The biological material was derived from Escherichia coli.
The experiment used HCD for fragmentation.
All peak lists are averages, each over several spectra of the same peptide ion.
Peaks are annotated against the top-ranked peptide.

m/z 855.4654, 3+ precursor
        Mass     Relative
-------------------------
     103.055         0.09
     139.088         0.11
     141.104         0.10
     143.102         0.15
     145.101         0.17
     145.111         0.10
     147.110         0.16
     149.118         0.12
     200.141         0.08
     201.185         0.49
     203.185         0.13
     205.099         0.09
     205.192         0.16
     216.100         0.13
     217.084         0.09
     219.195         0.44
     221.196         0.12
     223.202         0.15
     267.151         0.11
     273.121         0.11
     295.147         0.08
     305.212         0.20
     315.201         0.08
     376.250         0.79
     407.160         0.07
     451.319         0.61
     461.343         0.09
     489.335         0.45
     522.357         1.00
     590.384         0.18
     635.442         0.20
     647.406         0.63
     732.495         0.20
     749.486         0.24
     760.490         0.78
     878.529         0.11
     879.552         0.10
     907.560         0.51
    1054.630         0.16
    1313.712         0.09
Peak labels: y(1) 451.32 | y(2) 522.36 | y(3) 635.44 | y(4) 749.49 | y(5) 878.53 | b(1) 376.25 | b(2) 489.34 | b(3) 590.38 | b(4) 647.41 | b(5) 760.49 | b(6) 907.56 | b(7) 1054.63 | b(10) 1313.71 | a(2) 461.34 | a(5) 732.50 | a(6) 879.55 | int. FG 205.10 | int. NT 216.10 | int. DT 217.08 | int. FF-28 267.15 | int. TGN 273.12 | int. FF 295.15 | int. FGSD 407.16 | intact tag 305.21
Possible identities:
* [iTRAQ8plex]-AITGIFFGSDTGNTENIAK[iTRAQ8plex] [0.99]
Formula: C100[13C]14H182N28[15N]2O36
Matched intensity: 73%
From protein: Flavodoxin 1 (fldA, P61949)
Position in protein: 2-20
Order not fixed by the main ion series: G8-D10, T11-T14